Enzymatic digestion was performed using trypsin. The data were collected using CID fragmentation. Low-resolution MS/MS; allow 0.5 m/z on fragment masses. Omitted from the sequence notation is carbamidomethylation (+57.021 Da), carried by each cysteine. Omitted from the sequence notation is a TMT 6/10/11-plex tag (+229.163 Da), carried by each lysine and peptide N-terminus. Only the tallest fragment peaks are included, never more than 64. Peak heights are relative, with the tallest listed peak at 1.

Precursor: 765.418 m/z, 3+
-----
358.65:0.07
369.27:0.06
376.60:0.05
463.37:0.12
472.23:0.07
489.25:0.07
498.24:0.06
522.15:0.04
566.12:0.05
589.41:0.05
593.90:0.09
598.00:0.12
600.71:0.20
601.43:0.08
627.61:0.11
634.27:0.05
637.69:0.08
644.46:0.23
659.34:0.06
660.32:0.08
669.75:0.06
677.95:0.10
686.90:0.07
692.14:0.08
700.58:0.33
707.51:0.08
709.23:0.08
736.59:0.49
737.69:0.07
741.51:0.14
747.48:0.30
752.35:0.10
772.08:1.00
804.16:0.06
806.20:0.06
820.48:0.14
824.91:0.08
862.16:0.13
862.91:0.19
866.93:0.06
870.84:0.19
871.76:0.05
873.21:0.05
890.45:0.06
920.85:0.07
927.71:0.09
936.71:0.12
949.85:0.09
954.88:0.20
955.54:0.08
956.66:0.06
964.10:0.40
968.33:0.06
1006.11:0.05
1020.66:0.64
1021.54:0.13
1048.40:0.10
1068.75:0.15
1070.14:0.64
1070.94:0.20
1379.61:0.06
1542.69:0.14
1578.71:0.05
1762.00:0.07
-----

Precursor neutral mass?
The value is 2293.232 Da, the product of (m/z − 1.00728) and 3.

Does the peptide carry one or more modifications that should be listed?
None to report.

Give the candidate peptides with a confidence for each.
EKPEEESLAAPTWLVH 99%

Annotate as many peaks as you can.
m/z 358.65: b2(2+)
m/z 600.71: b6(2+)
m/z 644.46: b7(2+)
m/z 700.58: b8(2+)
m/z 736.59: b9(2+)
m/z 741.51: y13(2+)
m/z 752.35: y6
m/z 772.08: b10(2+)
m/z 820.48: b11(2+)
m/z 862.16: b12-H2O(2+)
m/z 870.84: b12(2+)
m/z 954.88: b13-H2O(2+)
m/z 964.10: b13(2+)
m/z 1020.66: b14(2+)
m/z 1070.14: b15(2+)
m/z 1542.69: b10
m/z 1578.71: y14

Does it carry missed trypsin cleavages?
It has none.

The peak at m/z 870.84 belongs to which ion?
The ion observed at m/z 870.84 is b12(2+). It represents the first 12 residues (EKPEEESLAAPT), charge 2+.

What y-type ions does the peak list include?
y6, y13 and y14.

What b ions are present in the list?
b2, b6, b7, b8, b9, b10, b11, b12, b13, b14 and b15.